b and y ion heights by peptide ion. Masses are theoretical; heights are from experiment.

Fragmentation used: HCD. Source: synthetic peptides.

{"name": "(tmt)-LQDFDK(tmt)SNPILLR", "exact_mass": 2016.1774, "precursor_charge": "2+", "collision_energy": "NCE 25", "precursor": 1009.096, "mzs": [1169.757, 848.435, 716.430, 586.340, 585.382, 1431.852, 175.119, 611.424, 343.254, 922.040, 1406.768, 865.498, 837.972, 1843.073, 725.467, 812.499, 1292.725, 288.203, 471.313, 1205.693], "intensities": [100, 96, 68, 63, 57, 35, 30, 24, 20, 19, 17, 15, 11, 10, 9, 9, 9, 8, 8, 7], "assignment": ["y8", "b5", "y10^2+", "b3", "y8^2+", "y10", "y1", "y5", "b1", "b12^2+", "b8", "b11^2+", "y12^2+", "b12", "y6", "y7", "b7", "y2", "b2", "b6"]}

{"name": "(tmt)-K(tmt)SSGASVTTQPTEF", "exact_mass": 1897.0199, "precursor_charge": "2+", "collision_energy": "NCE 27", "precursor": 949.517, "mzs": [703.406, 493.229, 866.978, 1405.805, 802.456, 639.377, 1075.651, 588.853, 1176.699, 1277.747, 538.329, 621.288, 295.129, 396.177, 976.583, 587.428, 889.551, 751.933, 823.383, 674.460, 722.336, 761.492], "intensities": [100, 71, 37, 35, 17, 13, 11, 9, 9, 9, 6, 5, 4, 4, 4, 3, 3, 2, 2, 1, 1, 1], "assignment": ["b10^2+", "y4", "b13^2+", "b10", "b12^2+", "b9^2+", "b7", "b8^2+", "b8", "b9", "b7^2+", "y5", "y2", "y3", "b6", "b1", "b5", "b11^2+", "y7", "b2", "y6", "b3"]}

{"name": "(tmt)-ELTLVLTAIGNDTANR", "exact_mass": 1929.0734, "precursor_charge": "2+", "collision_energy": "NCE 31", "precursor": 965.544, "mzs": [785.497, 1145.591, 461.247, 686.429, 1032.507, 898.581, 1244.659, 573.345, 359.213, 472.297, 747.338, 931.459, 1458.791, 860.422, 999.629, 1357.743, 1571.875, 1469.841, 1183.750, 175.119, 1070.666, 690.317, 360.199, 576.274, 1240.771, 1755.969, 1570.889, 289.162, 1354.814], "intensities": [100, 83, 82, 71, 67, 60, 54, 52, 51, 45, 43, 41, 37, 33, 32, 31, 30, 27, 25, 17, 17, 8, 7, 5, 5, 5, 3, 2, 2], "assignment": ["b5", "y11", "y4", "b4", "y10", "b6", "y12", "b3", "b1", "b2", "y7", "y9", "y14", "y8", "b7", "y13", "y15", "b12", "b9", "y1", "b8", "y6", "y3", "y5", "b10", "b15", "b13", "y2", "b11"]}

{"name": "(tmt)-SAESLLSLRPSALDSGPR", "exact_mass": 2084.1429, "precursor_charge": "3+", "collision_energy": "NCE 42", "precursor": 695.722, "mzs": [416.225, 899.458, 604.314, 717.398, 835.470, 517.282, 175.119, 830.482, 317.202, 593.853, 917.514, 388.239, 272.172, 329.193, 531.252, 721.414, 802.405, 715.373, 777.956, 784.941, 878.986, 907.497, 644.336, 685.896, 884.981, 956.023, 1030.598, 1441.821, 684.883, 741.425], "intensities": [100, 31, 28, 25, 20, 14, 10, 10, 9, 7, 7, 6, 5, 5, 4, 4, 4, 3, 3, 3, 3, 3, 2, 2, 2, 2, 2, 2, 1, 1], "assignment": ["y4", "y9", "b4", "b5", "b14^2+", "b3", "y1", "b6", "b1", "b9^2+", "b7", "b2", "y2", "y3", "y5", "b12^2+", "y8", "y7", "b13^2+", "y15^2+", "b15^2+", "b16^2+", "y6", "b11^2+", "y17^2+", "b17^2+", "b8", "b12", "y13^2+", "y14^2+"]}

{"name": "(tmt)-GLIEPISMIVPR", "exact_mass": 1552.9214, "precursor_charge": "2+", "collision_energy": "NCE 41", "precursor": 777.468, "mzs": [642.402, 912.534, 400.276, 287.192, 272.172, 513.360, 939.571, 175.119, 1070.612, 1041.576, 1154.660, 852.539, 702.397, 739.455, 371.240, 1183.696, 484.324, 1267.744, 615.365, 815.481, 1282.764], "intensities": [100, 77, 66, 47, 46, 42, 33, 23, 20, 18, 16, 15, 10, 9, 8, 8, 6, 6, 5, 3, 2], "assignment": ["b4", "y8", "b2", "b1", "y2", "b3", "b7", "y1", "b8", "y9", "y10", "b6", "y6", "b5", "y3", "b9", "y4", "y11", "y5", "y7", "b10"]}

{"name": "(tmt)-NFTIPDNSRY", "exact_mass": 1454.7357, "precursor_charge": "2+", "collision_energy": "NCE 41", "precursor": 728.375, "mzs": [592.329, 539.257, 344.213, 491.282, 705.413, 751.337, 917.493, 965.469, 1112.537, 864.421, 425.214, 338.182, 1118.568, 182.081, 637.838, 654.284, 1031.536], "intensities": [100, 80, 52, 47, 44, 30, 16, 10, 9, 8, 7, 6, 4, 3, 3, 3, 2], "assignment": ["b3", "y4", "b1", "b2", "b4", "y6", "b6", "y8", "y9", "y7", "y3", "y2", "b8", "y1", "b9^2+", "y5", "b7"]}

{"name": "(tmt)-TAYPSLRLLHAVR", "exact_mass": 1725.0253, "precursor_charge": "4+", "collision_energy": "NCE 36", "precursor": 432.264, "mzs": [402.255, 581.364, 175.119, 532.838, 331.218, 345.224, 565.318, 509.798, 566.340, 489.322, 622.882, 708.452, 432.780, 387.912, 595.367, 241.645, 274.187, 698.415, 662.896, 749.403, 298.187], "intensities": [100, 72, 62, 43, 37, 29, 24, 19, 16, 12, 11, 10, 9, 8, 8, 6, 6, 3, 2, 2, 1], "assignment": ["b2", "y10^2+", "y1", "y9^2+", "b1", "y3", "b3", "b7^2+", "b8^2+", "y8^2+", "b9^2+", "y6", "y7^2+", "y10^3+", "y5", "y4^2+", "y2", "y12^2+", "y11^2+", "b5", "y5^2+"]}

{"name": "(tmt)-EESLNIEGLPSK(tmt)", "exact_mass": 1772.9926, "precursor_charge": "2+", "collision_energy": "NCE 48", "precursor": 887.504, "mzs": [488.255, 575.287, 359.213, 560.361, 802.414, 376.276, 688.371, 463.308, 915.498, 1044.541, 730.466, 1101.562, 673.445, 859.509], "intensities": [100, 97, 92, 78, 67, 52, 38, 23, 8, 8, 5, 5, 4, 3], "assignment": ["b2", "b3", "b1", "y3", "b5", "y1", "b4", "y2", "b6", "b7", "y5", "b8", "y4", "y6"]}

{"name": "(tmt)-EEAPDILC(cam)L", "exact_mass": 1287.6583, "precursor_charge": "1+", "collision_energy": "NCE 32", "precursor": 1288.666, "mzs": [771.372, 559.292, 488.255, 884.456, 997.540, 359.213, 730.380, 1157.571, 292.133, 656.345, 405.217, 801.417], "intensities": [100, 59, 47, 40, 31, 17, 8, 8, 5, 5, 2, 2], "assignment": ["b5", "b3", "b2", "b6", "b7", "b1", "y6", "b8", "y2", "b4", "y3", "y7"]}

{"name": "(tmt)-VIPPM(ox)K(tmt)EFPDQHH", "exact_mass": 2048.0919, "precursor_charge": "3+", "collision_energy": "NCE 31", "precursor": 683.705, "mzs": [156.077, 442.323, 814.960, 783.464, 329.239, 878.989, 947.518, 708.920, 635.386, 421.194, 293.136, 804.396, 633.274, 570.864, 780.342, 536.221, 539.375, 860.938], "intensities": [100, 53, 33, 30, 28, 25, 19, 18, 12, 10, 9, 7, 5, 3, 3, 2, 2, 2], "assignment": ["y1", "b2", "b10^2+", "b5", "b1", "b11^2+", "b12^2+", "b8^2+", "b7^2+", "y3", "y2", "y11^2+", "y5", "b6^2+", "y6", "y4", "b3", "y12^2+"]}